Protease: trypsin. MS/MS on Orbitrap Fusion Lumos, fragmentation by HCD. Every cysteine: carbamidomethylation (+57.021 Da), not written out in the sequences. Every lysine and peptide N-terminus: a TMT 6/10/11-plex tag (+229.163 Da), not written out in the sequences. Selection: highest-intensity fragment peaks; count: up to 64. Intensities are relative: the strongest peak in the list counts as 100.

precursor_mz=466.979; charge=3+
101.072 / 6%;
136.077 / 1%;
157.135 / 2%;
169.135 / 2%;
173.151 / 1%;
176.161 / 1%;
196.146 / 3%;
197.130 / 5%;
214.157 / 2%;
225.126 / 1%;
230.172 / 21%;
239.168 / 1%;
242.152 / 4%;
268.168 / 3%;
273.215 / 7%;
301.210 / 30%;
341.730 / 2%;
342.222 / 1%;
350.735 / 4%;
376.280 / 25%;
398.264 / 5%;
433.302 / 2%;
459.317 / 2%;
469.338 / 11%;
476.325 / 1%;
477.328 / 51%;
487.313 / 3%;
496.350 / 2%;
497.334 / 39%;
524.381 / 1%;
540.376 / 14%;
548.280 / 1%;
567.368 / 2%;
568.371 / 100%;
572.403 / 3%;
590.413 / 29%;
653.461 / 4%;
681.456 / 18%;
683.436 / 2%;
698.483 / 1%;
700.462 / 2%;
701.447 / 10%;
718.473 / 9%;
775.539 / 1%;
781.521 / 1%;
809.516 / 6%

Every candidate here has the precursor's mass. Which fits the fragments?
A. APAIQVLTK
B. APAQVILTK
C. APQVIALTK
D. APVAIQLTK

D

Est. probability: 0.99
Marked peaks:
y1	376.280
y2	477.328
y2++	239.168
y3	590.413
y4	718.473
b1	301.210
b2	398.264
b3	497.334
b4	568.371
b5	681.456
b6	809.516
y2-H2O	459.317
y3-H2O	572.403
y4-H2O	700.462
y4-NH3	701.447
y4-H2O++	350.735
a1	273.215
a3	469.338
a4	540.376
a5	653.461
a6	781.521
int(PV-CO)	169.135
int(PV)	197.130
int(IQ-CO)	214.157
int(IQ)	242.152
int(PVA)	268.168
Imm-Q	101.072
cleaved tag	230.172